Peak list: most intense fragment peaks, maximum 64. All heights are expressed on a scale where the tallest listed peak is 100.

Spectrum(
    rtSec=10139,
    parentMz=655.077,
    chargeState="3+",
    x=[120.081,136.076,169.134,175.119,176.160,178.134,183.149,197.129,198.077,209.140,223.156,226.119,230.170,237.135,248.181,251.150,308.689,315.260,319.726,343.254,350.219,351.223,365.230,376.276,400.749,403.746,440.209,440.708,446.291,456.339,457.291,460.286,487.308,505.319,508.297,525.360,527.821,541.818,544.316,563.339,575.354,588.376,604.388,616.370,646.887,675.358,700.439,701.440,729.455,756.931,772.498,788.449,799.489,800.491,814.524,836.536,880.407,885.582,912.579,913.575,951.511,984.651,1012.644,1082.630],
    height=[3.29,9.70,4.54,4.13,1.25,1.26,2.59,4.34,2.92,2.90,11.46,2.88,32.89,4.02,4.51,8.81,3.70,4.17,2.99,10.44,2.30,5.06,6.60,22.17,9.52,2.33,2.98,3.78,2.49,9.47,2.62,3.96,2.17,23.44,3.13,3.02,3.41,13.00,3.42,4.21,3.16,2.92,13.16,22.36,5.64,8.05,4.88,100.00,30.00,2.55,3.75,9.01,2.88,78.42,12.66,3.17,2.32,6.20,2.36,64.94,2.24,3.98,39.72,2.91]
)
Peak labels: 376.276 = y1 +K(+229.16); 505.319 = y2 +E; 604.388 = y3 +V; 701.440 = y4 +P; 351.223 = y4 2+; 814.524 = y5 +L; 343.254 = b1 +(+229.16)-I; 456.339 = b2 +L; 616.370 = b3 +C(+57.02); 729.455 = b4 +L; 800.491 = b5 +A; 913.575 = b6 +L; 1012.644 = b7 +V; 575.354 = b8 2+ +H; 487.308 = y2-H2O; 315.260 = a1; 588.376 = a3; 772.498 = a5; 885.582 = a6; 984.651 = a7; 169.134 = PV-CO internal; 197.129 = PV internal; 209.140 = VH-CO internal; 223.156 = HL-CO internal; 237.135 = VH internal; 251.150 = HL internal; 350.219 = LVH internal; 230.170 = whole tag
Peptide: (+229.16)-ILC(+57.02)LALVHLPVEK(+229.16) (99%)
Mods: a TMT 6/10/11-plex tag on the N-terminus, carbamidomethylation on C3 and a TMT 6/10/11-plex tag on K13 | Formula: C86[13C]8H161N19[15N]2O21S | Calculated monoisotopic mass: 1962.2106 Da | Share of listed intensity explained: 78% | Bond coverage: 12 of 12 | From protein: Leucine-rich repeat serine/threonine-protein kinase 2 (LRRK2, Q5S007) | Position in protein: 2199-2211 | Protein's organism: Homo sapiens | Order not shown by the fragments: none

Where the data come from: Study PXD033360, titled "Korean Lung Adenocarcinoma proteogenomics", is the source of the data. The sample derives from Homo sapiens. The protease here was trypsin. For these measurements the instrument was Q Exactive and fragmentation was done by HCD.